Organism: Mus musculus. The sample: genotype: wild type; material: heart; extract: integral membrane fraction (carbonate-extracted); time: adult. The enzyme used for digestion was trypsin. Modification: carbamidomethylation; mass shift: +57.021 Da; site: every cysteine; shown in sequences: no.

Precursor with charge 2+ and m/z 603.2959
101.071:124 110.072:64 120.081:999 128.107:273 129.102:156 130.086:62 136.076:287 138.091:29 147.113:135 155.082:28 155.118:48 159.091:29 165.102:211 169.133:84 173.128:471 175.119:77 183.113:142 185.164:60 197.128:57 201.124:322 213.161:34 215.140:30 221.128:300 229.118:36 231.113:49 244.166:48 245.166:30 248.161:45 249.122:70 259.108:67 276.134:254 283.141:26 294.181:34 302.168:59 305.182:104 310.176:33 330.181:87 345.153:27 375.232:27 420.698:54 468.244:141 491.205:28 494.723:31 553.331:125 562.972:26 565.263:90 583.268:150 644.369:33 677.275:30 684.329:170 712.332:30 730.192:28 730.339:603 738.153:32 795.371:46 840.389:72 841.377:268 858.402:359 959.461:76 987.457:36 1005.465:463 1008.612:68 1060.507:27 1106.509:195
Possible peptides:
#1 VTFQFS[Formyl]YGTK, probability 90%
Bonds covered: 9 of 9
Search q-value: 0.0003
Taxon: Mus musculus
Observed mass: 1204.577 Da
Fragment ions:
m/z 101.071: Q immonium
m/z 120.081: F immonium
m/z 129.102: y1-H2O
m/z 130.086: y1-NH3
m/z 136.076: Y immonium
m/z 147.113: y1
m/z 173.128: a2
m/z 183.113: b2-H2O
m/z 201.124: b2
m/z 221.128: internal TF-CO
m/z 231.113: internal TF-H2O
m/z 248.161: y2
m/z 249.122: internal TF
m/z 276.134: internal FQ
m/z 305.182: y3
m/z 330.181: b3-H2O
m/z 420.698: y7-H2O++
m/z 468.244: y4
m/z 494.723: y8-NH3++
m/z 565.263: y5-H2O
m/z 583.268: y5
m/z 712.332: y6-H2O
m/z 730.339: y6
m/z 840.389: y7-H2O
m/z 841.377: y7-NH3
m/z 858.402: y7
m/z 987.457: y8-H2O
m/z 1005.465: y8
m/z 1106.509: y9